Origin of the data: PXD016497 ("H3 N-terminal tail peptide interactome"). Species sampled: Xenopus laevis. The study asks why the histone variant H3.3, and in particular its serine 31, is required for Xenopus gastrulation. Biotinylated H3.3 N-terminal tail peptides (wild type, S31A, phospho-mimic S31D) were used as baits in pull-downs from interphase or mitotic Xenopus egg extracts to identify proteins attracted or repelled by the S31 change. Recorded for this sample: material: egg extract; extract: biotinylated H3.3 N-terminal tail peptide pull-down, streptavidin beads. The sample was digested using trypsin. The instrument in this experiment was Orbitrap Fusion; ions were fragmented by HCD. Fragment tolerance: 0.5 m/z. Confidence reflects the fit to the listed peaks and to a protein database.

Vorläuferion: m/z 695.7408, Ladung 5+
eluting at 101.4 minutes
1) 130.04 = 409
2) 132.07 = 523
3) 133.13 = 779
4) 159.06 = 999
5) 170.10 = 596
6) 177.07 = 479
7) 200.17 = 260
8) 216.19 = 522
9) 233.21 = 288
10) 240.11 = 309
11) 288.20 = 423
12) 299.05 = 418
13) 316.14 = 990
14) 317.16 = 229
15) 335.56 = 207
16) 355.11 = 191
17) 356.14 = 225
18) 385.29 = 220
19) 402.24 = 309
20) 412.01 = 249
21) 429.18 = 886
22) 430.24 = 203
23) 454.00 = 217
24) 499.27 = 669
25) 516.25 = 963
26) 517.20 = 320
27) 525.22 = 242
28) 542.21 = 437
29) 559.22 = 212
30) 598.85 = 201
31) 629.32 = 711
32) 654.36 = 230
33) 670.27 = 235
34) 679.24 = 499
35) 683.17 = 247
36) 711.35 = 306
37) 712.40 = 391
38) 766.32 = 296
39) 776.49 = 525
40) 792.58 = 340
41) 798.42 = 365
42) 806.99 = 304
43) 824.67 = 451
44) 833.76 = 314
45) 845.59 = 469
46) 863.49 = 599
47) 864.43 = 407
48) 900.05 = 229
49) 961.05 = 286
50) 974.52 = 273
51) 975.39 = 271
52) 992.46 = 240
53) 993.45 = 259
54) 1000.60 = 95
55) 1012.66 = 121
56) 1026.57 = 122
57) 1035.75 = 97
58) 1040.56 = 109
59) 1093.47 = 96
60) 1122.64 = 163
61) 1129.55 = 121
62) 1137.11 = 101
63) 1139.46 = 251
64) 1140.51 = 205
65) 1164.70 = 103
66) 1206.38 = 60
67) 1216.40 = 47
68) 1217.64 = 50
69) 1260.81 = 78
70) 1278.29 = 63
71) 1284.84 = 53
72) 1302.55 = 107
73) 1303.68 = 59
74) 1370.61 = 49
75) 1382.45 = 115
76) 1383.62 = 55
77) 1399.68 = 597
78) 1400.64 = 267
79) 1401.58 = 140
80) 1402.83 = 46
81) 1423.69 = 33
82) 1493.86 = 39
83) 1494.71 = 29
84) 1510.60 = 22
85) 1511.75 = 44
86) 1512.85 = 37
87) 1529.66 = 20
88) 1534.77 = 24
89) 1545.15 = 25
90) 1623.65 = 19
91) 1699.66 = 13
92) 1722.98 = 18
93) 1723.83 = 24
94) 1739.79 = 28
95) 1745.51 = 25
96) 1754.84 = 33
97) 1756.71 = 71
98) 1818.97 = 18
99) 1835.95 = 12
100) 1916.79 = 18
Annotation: 288.20 = y2, 402.24 = y3, 516.25 = y4, 629.32 = y5, 776.49 = y6, 863.49 = y7, 992.46 = y8, 1139.46 = y9, 1302.55 = y10, 1399.68 = y11, 1916.79 = y15, 316.14 = b2, 429.18 = b3, 542.21 = b4, 670.27 = b5, 798.42 = b6, 1423.69 = b23++, 385.29 = y3-NH3, 499.27 = y4-NH3, 974.52 = y8-H2O, 1122.64 = y9-NH3, 1534.77 = y12-H2O, 1000.60 = y16-H2O++, 525.22 = b4-NH3, 159.06 = imm. W, 430.24 = b3 isotope, 517.20 = y4 isotope, 864.43 = y7 isotope, 1140.51 = y9 isotope, 1303.68 = y10 isotope, 1400.64 = y11 isotope
Leading candidate: WELLQQVDTSTRTHNLEPYFESFINNLR, carrying an aluminium ion in place of three protons (+23.958 Da) at an undetermined site (90%)
From protein: Keratin, type II cytoskeletal 1 (KRT1, P04264)
Location: 212-239
Species: Homo sapiens
Neutral mass: 3473.668 Da